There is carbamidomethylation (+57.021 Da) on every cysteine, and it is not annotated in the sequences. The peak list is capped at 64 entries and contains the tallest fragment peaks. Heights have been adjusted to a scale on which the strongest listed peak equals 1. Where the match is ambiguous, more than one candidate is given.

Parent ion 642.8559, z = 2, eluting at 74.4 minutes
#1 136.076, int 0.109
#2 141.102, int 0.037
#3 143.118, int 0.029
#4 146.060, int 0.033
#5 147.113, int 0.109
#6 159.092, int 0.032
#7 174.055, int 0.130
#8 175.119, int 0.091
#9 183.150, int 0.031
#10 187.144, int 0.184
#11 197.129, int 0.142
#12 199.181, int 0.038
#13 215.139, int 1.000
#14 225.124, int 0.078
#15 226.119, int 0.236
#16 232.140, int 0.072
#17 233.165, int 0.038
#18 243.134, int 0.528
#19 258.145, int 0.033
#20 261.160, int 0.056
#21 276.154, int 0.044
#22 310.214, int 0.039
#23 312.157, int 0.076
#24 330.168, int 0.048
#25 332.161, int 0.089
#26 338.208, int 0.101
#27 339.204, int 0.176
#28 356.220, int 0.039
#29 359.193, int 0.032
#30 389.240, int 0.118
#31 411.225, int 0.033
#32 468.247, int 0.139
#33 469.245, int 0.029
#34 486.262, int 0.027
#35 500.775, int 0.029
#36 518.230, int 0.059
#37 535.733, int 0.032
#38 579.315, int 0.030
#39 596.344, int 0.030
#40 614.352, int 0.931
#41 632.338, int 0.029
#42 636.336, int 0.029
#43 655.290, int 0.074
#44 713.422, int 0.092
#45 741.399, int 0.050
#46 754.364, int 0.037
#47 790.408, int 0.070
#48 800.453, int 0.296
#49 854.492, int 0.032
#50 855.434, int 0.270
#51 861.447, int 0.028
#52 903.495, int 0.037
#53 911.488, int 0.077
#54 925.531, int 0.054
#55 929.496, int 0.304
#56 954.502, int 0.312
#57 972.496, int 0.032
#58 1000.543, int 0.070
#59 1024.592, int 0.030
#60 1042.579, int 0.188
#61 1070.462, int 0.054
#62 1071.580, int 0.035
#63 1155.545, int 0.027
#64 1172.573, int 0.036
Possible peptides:
1) EIIESVPQIEK [very high]
Calculated monoisotopic mass: 1283.6973 Da | Precursor mass error: -0.0 ppm | Matched intensity: 65% | Backbone bonds with an ion: 8 of 10 | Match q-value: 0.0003 | From protein: Enolase-phosphatase E1 (A0A8R2R8M9) | Protein positions: 2068-2078 | Precursor neutral mass: 1283.697 Da
Matched peaks:
#1 136.076, int 0.109 [?]
#2 141.102, int 0.037 [?]
#3 143.118, int 0.029 [?]
#4 146.060, int 0.033 [?]
#5 147.113, int 0.109 [y1]
#6 159.092, int 0.032 [?]
#7 174.055, int 0.130 [?]
#8 175.119, int 0.091 [?]
#9 183.150, int 0.031 [?]
#10 187.144, int 0.184 [?]
#11 197.129, int 0.142 [int. VP]
#12 199.181, int 0.038 [?]
#13 215.139, int 1.000 [a2]
#14 225.124, int 0.078 [b2-H2O]
#15 226.119, int 0.236 [int. PQ]
#16 232.140, int 0.072 [?]
#17 233.165, int 0.038 [?]
#18 243.134, int 0.528 [b2]
#19 258.145, int 0.033 [y2-H2O]
#20 261.160, int 0.056 [?]
#21 276.154, int 0.044 [y2]
#22 310.214, int 0.039 [?]
#23 312.157, int 0.076 [int. IES-H2O]
#24 330.168, int 0.048 [int. IES]
#25 332.161, int 0.089 [?]
#26 338.208, int 0.101 [b3-H2O]
#27 339.204, int 0.176 [int. PQI]
#28 356.220, int 0.039 [b3]
#29 359.193, int 0.032 [?]
#30 389.240, int 0.118 [y3]
#31 411.225, int 0.033 [?]
#32 468.247, int 0.139 [int. PQIE]
#33 469.245, int 0.029 [?]
#34 486.262, int 0.027 [?]
#35 500.775, int 0.029 [?]
#36 518.230, int 0.059 [?]
#37 535.733, int 0.032 [?]
#38 579.315, int 0.030 [?]
#39 596.344, int 0.030 [y5-H2O]
#40 614.352, int 0.931 [y5]
#41 632.338, int 0.029 [?]
#42 636.336, int 0.029 [?]
#43 655.290, int 0.074 [?]
#44 713.422, int 0.092 [y6]
#45 741.399, int 0.050 [?]
#46 754.364, int 0.037 [?]
#47 790.408, int 0.070 [?]
#48 800.453, int 0.296 [y7]
#49 854.492, int 0.032 [?]
#50 855.434, int 0.270 [?]
#51 861.447, int 0.028 [?]
#52 903.495, int 0.037 [?]
#53 911.488, int 0.077 [y8-H2O]
#54 925.531, int 0.054 [?]
#55 929.496, int 0.304 [y8]
#56 954.502, int 0.312 [?]
#57 972.496, int 0.032 [?]
#58 1000.543, int 0.070 [?]
#59 1024.592, int 0.030 [?]
#60 1042.579, int 0.188 [y9]
#61 1070.462, int 0.054 [?]
#62 1071.580, int 0.035 [?]
#63 1155.545, int 0.027 [?]
#64 1172.573, int 0.036 [?]

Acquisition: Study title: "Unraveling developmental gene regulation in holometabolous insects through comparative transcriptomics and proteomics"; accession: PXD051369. Sample species: Bombyx mori. Experimental condition: material: whole animal; time: egg, freshly laid (white); stage: egg. The proteins were cleaved with trypsin. Precursors were fragmented using HCD; instrument: Orbitrap Exploris 480.